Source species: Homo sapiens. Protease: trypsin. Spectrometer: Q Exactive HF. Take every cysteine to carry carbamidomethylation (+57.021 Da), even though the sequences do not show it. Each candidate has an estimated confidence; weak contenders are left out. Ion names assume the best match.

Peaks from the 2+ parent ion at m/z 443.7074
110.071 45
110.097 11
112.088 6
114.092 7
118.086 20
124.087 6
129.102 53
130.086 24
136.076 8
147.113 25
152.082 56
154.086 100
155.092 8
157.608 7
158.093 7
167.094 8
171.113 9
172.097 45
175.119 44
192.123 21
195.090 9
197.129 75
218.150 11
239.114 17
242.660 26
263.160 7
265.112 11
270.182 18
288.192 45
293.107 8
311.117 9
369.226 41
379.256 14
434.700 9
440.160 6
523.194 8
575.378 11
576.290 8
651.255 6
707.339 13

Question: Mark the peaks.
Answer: 152.082 = a1 | 129.102 = y1-H2O | 110.071 = immonium H | 147.113 = y1 | 130.086 = y1-NH3 | 707.339 = y6 | 218.150 = y2 | 311.117 = b2 | 434.700 = p-H2O^2+ | 293.107 = b2-H2O | 523.194 = b4-H2O | 651.255 = b5-H2O | 440.160 = b3

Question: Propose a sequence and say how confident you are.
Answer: {"[Acetyl]-HMETQAK": 0.90}

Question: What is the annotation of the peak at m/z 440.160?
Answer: The identity of the m/z 440.160 peak is b3: the first 3 residues (HME), charge 1+.